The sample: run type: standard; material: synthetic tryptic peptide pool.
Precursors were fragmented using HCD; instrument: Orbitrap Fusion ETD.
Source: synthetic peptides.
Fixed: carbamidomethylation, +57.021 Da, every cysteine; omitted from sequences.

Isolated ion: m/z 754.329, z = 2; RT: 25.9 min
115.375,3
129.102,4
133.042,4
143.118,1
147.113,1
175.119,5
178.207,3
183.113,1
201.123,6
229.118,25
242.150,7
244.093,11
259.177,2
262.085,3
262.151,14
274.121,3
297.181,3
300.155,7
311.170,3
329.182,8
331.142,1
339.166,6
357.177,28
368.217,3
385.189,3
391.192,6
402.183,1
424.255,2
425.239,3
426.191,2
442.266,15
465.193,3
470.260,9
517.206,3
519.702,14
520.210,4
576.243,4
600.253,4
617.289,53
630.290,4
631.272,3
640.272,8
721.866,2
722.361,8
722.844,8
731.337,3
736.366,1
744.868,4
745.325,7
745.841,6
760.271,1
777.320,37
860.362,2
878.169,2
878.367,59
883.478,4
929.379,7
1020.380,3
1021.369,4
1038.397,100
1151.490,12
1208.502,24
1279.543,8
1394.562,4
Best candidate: LDAGLCTCPREES - 98%
Modifications: only the fixed ones | Molecular formula: C59H98N18O24S2 | Theoretical neutral mass: 1506.6443 Da | Intensity explained: 81% | Cleavages seen: 8 of 12 | Cleavage: one end was not made by the enzyme | Order taken from the database: P9-S13
Peak identities: 133.042 is C(cam) immonium, 201.123 is a2, 229.118 is b2, 242.150 is internal AGL, 244.093 is internal DAG, 262.085 is internal CT, 274.121 is internal LC, 300.155 is b3, 329.182 is a4, 331.142 is internal GLC, 339.166 is b4-H2O, 357.177 is b4, 402.183 is internal AGLC, 442.266 is a5, 470.260 is b5, 519.702 is y8²⁺, 520.210 is y8²⁺ M+1, 576.243 is y9²⁺, 617.289 is y5, 630.290 is b6, 631.272 is y11-H2O²⁺, 640.272 is y11²⁺, 731.337 is b7, 745.325 is precursor-H2O²⁺, 777.320 is y6, 860.362 is y7-H2O, 878.367 is y7, 1020.380 is y8-H2O, 1021.369 is y8-NH3, 1038.397 is y8, 1151.490 is y9, 1208.502 is y10, 1279.543 is y11, 1394.562 is y12